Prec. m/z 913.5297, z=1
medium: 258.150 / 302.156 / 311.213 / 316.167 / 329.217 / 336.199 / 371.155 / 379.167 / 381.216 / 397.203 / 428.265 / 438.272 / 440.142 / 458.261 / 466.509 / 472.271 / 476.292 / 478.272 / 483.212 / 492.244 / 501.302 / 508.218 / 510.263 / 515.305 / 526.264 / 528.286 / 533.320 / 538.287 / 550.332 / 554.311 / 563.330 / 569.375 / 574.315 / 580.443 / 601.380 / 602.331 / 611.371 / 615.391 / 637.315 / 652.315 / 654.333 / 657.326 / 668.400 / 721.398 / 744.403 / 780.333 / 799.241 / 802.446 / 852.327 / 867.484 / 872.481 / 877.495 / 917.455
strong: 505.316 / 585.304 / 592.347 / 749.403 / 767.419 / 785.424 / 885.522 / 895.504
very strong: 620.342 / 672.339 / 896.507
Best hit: KLSGFSFK
Conf.: 99%
Mods: none | Theoretical neutral mass: 912.5069 Da | Mass error: +17.0 ppm | Bond coverage: 7 of 7 | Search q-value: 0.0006 | Protein match: Myristoylated alanine-rich C-kinase substrate (MARCKS, P29966) | Taxon: Homo sapiens
Fragment assignments: 258.150 internal-LSG, 329.217 b3, 379.167 internal-SGFS, 381.216 y3, 505.316 a5, 510.263 y4-H2O, 515.305 b5-H2O, 528.286 y4, 533.320 b5, 585.304 y5, 592.347 a6, 602.331 b6-H2O, 620.342 b6, 654.333 y6-H2O, 672.339 y6, 749.403 b7-H2O, 767.419 b7, 785.424 y7, 895.504 precursor-H2O, 896.507 precursor-NH3

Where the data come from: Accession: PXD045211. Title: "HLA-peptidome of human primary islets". Species of origin: Homo sapiens. Experimental condition: material: pancreatic islets; clinical group: non-diabetic donor; treatment: none (untreated); extract: HLA class I-bound peptides (W6/32 immunoprecipitation). Peptides analyzed as is, no protease digest. Which instrument? timsTOF SCP.